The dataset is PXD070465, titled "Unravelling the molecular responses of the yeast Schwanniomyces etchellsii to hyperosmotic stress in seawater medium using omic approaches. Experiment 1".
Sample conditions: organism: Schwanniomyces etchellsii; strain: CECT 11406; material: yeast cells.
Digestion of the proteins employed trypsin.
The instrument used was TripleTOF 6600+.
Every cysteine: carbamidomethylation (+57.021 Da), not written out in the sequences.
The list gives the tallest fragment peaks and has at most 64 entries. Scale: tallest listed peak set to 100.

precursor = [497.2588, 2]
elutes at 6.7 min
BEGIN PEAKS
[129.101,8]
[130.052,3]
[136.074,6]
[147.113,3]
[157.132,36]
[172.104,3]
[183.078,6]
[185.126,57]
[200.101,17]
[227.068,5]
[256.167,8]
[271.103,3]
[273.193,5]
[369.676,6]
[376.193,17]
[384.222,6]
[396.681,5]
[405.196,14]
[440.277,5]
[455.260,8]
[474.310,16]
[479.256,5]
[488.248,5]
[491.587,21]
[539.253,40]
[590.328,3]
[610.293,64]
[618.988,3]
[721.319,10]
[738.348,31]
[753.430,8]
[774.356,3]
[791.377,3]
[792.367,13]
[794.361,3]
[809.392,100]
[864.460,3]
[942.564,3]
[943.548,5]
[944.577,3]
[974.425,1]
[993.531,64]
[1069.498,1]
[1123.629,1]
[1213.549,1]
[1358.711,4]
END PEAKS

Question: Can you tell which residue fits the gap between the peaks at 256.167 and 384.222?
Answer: Peak-to-peak difference 128.055; matches glutamine (Q), residue mass 128.059.

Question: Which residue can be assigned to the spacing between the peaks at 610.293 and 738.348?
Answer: Subtraction gives 128.055, which matches the residue mass of glutamine (Q) (128.059).

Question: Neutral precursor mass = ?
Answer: Computed: 992.503 Da. Method: (m/z − 1.00728) × 2.

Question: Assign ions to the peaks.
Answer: 136.074 (imm(Y)); 157.132 (a2); 185.126 (b2); 200.101 (internal AQ); 256.167 (b3); 369.676 (y6^2); 376.193 (y3); 384.222 (b4); 396.681 (y7-NH3^2); 405.196 (y7^2); 455.260 (b5); 488.248 (precursor-H2O^2); 539.253 (y4); 610.293 (y5); 721.319 (y6-NH3); 738.348 (y6); 791.377 (y7-H2O); 792.367 (y7-NH3); 809.392 (y7)

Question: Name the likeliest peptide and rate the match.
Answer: AIAQAYSNR
Confidence: secure